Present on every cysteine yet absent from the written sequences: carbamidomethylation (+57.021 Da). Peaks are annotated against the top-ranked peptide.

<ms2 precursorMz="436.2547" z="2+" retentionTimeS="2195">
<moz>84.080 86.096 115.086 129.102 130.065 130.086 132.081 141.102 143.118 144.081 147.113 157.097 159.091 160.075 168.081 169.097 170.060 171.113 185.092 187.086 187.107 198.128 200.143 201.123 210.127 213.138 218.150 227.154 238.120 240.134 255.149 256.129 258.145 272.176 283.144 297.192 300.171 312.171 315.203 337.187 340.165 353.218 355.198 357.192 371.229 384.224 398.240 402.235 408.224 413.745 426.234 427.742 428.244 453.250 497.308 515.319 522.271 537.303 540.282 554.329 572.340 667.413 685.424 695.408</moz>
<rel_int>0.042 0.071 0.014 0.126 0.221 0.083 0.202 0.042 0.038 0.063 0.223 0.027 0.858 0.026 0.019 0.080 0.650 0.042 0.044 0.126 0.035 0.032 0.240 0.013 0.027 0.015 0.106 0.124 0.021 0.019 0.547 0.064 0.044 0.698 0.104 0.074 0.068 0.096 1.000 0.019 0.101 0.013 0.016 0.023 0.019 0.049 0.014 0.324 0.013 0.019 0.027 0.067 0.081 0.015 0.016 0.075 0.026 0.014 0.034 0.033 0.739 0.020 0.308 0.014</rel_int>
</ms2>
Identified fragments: 147.113 = y1, 218.150 = y2, 315.203 = y3, 402.235 = y4, 515.319 = y5, 572.340 = y6, 685.424 = y7, 300.171 = b2, 357.192 = b3, 129.102 = y1-H2O, 130.086 = y1-NH3, 201.123 = y2-NH3, 297.192 = y3-H2O, 384.224 = y4-H2O, 497.308 = y5-H2O, 554.329 = y6-H2O, 667.413 = y7-H2O, 272.176 = a2, 427.742 = prec-NH3++, 141.102 = int(PA-CO), 143.118 = int(LG-CO), 157.097 = int(SP-CO), 169.097 = int(PA), 171.113 = int(LG), 185.092 = int(SP), 238.120 = int(SPA-H2O), 240.134 = int(GLS-H2O), 256.129 = int(SPA), 258.145 = int(GLS), 355.198 = int(GLSP), 371.229 = int(LGLS), 84.080 = immonium K-NH3, 86.096 = immonium L/I, 159.091 = immonium W
Rank 1: WLGLSPAK
Confidence in the match: 99%
Chemical formula: C42H66N10O10
Theoretical neutral mass: 870.4963 Da
Precursor error: -1.7 ppm
Share of listed intensity explained: 65%
Bond coverage: 7 of 7
Stretches of unproven order: none

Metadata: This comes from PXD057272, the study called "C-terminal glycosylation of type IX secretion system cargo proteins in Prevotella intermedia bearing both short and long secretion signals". This one is from Prevotella intermedia ATCC 25611 = DSM 20706. Sample details: strain: ATCC 25611; medium: brain-heart infusion and tryptic soy broth with hemin, vitamin K and cysteine; time: 24 h growth. The proteins were cleaved with trypsin. Instrument: Orbitrap Fusion Lumos, HCD.